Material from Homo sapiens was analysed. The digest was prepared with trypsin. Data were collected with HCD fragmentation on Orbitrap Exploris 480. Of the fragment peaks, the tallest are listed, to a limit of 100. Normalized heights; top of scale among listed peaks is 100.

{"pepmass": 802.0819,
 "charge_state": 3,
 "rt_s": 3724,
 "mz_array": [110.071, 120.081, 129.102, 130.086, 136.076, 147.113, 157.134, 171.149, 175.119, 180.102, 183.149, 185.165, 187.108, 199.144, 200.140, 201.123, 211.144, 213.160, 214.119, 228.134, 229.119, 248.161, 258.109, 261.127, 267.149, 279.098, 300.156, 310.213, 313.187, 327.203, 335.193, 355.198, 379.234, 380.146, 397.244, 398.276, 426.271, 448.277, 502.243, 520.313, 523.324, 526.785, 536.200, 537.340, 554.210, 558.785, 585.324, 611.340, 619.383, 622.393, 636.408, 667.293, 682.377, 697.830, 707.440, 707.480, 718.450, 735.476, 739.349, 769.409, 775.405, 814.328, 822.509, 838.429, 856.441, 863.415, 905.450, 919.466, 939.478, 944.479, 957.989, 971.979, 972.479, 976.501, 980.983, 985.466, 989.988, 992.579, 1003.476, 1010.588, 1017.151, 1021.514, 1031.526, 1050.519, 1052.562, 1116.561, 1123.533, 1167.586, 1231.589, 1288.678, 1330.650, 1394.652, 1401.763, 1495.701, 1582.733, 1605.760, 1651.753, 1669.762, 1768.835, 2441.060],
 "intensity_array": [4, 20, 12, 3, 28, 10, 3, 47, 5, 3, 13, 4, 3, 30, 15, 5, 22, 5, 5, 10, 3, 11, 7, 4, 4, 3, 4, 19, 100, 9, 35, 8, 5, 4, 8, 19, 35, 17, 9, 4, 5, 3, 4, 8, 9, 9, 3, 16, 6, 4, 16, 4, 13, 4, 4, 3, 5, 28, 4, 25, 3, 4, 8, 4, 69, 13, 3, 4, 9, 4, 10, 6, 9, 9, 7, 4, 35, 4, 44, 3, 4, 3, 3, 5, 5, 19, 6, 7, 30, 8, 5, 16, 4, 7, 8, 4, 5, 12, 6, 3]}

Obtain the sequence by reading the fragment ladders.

The neutral mass calculated from the precursor m/z 802.0819 and charge 3+ is 2403.224 Da.

For the y series, read from the C-terminus and start from water plus a proton (19.018):
y1 147.113: +128.095 = K
y2 248.161: +101.048 = T
y3 335.193: +87.032 = S
y4 448.277: +113.084 = L/I
y5 611.340: +163.063 = Y
y6 682.377: +71.037 = A
y7 769.409: +87.032 = S
y8 856.441: +87.032 = S
y9 1003.476: +147.035 = M(+15.99)
y10 1116.561: +113.085 = L/I
y11 1231.589: +115.028 = D
y12 1394.652: +163.063 = Y
y13 1495.701: +101.049 = T
y14 1582.733: +87.032 = S
y15 1669.762: +87.029 = S
y16 1768.835: +99.073 = V
Final y -> MH+: 635.40 = a gap, left open

b series (read from the N-terminus; start 1.007, a proton):
b2 199.144: +198.137 = tentatively V + V
b3 313.187: +114.043 = N
b4 426.271: +113.084 = L/I
b5 523.324: +97.053 = P
b6 636.408: +113.084 = L/I
b7 735.476: +99.068 = V
b8 822.509: +87.033 = S
b10 1010.588: +188.079 = possibly G + M, or S + T (order not shown)
b12 1288.678: +278.090 = possibly D + Y, or F + M, or M + M(+15.99) (order not shown)
b13 1401.763: +113.085 = L/I

Reading, N- to C-terminus: <gap 198.137>NLPLVSSTYDLM(ox)SSAYLSTK (unresolved stretches are given as masses). Each L may be isoleucine.

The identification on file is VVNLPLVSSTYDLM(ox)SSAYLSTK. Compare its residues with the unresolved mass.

- VV: calculated 198.137, observed 198.137
The whole peptide comes to 2403.224 Da, against 2403.224 measured.

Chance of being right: 0.99
Peak assignments:
129.102 y1-H2O
130.086 y1-NH3
136.076 immonium Y
147.113 y1
171.149 a2
183.149 int LP-CO
185.165 int LV-CO
187.108 int VS
199.144 b2
200.140 int NL-CO
201.123 int LS
211.144 int LP
213.160 int LV
214.119 int VN
228.134 int NL
229.119 int DL
248.161 y2
261.127 int LM(ox)
279.098 int YD
310.213 int PLV
313.187 b3
327.203 int VNL
335.193 y3
380.146 int TYD
397.244 int PLVS
398.276 a4
426.271 b4
448.277 y4
502.243 y9 2+
523.324 b5
526.785 y10-CH4SO 2+
558.785 y10 2+
585.324 int PLVSST
611.340 y5
619.383 b6-NH3
636.408 b6
682.377 y6
697.830 y12 2+
707.480 a7
718.450 b7-NH3
735.476 b7
739.349 y13-H2O 2+
769.409 y7
822.509 b8
838.429 y8-H2O
856.441 y8
939.478 y9-CH4SO
957.989 y18-CH4SO 2+
980.983 y18-H2O 2+
985.466 y9-H2O
989.988 y18 2+
992.579 b10-H2O
1003.476 y9
1010.588 b10
1052.562 y10-CH4SO
1116.561 y10
1167.586 y11-CH4SO
1231.589 y11
1288.678 b12
1330.650 y12-CH4SO
1394.652 y12
1401.763 b13
1495.701 y13
1582.733 y14
1605.760 y15-CH4SO
1651.753 y15-H2O
1669.762 y15
1768.835 y16